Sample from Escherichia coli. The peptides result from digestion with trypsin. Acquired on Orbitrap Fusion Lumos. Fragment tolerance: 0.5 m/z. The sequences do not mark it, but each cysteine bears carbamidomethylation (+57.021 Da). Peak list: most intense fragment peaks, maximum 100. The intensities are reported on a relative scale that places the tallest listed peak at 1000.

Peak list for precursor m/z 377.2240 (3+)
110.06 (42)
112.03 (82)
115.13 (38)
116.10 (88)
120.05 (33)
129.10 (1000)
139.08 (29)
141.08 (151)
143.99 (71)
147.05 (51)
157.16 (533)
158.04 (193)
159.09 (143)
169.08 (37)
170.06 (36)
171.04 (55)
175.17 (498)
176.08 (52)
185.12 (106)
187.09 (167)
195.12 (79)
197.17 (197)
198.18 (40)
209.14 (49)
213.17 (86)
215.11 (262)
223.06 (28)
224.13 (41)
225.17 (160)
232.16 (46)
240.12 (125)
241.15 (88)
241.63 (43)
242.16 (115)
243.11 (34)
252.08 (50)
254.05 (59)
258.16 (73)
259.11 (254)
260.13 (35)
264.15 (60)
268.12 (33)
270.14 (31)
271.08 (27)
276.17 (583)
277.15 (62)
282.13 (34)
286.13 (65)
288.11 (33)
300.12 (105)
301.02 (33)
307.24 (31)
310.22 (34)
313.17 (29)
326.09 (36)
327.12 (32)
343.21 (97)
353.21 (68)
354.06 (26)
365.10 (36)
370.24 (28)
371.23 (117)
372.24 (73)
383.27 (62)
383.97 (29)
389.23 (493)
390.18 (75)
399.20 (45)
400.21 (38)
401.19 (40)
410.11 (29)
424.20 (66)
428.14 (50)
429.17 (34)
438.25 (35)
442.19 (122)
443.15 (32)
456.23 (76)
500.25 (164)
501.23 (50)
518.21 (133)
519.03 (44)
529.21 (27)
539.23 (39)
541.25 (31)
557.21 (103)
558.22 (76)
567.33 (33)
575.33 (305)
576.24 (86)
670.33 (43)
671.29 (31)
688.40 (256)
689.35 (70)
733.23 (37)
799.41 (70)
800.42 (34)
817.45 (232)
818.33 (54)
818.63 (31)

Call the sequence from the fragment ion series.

Converting the precursor at m/z 377.2240 (3+) to neutral mass gives 1128.650 Da.

Starting from water plus a proton (19.018), the y series reads from the C-terminus:
y1 175.17: +156.15 = R
y2 276.17: +101.00 = T
y3 389.23: +113.06 = L/I
y4 518.21: +128.98 = E
y5 575.33: +57.12 = G
y6 688.40: +113.07 = L/I
y7 817.45: +129.05 = E
Step from the last y ion to MH+: 312.21 = perhaps R + R

b-ion series, N-terminus onward, starting at 1.007 (a proton):
b2 185.12: +184.11 = a gap that fits A + L/I, or P + S (order open)
b3 313.17: +128.05 = K/Q
b4 442.19: +129.02 = E

Partial sequence: <184.11>(K/Q)ELGELTR. Read L as L or I.

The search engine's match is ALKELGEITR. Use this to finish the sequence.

AL weighs 184.121, for the gap of 184.11.
The whole peptide comes to 1128.650 Da, against 1128.650 measured.

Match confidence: 99%
Ion assignments: 157.16 (a2 or b3++), 175.17 (y1), 185.12 (b2), 258.16 (y2-H2O), 259.11 (y2-NH3), 276.17 (y2), 313.17 (b3), 389.23 (y3), 390.18 (y3 iso1), 442.19 (b4), 443.15 (b4 iso1), 500.25 (y4-H2O), 518.21 (y4), 519.03 (y4 iso1), 575.33 (y5), 576.24 (y5 iso1), 688.40 (y6), 689.35 (y6 iso1), 817.45 (y7), 818.33 (y7 iso1)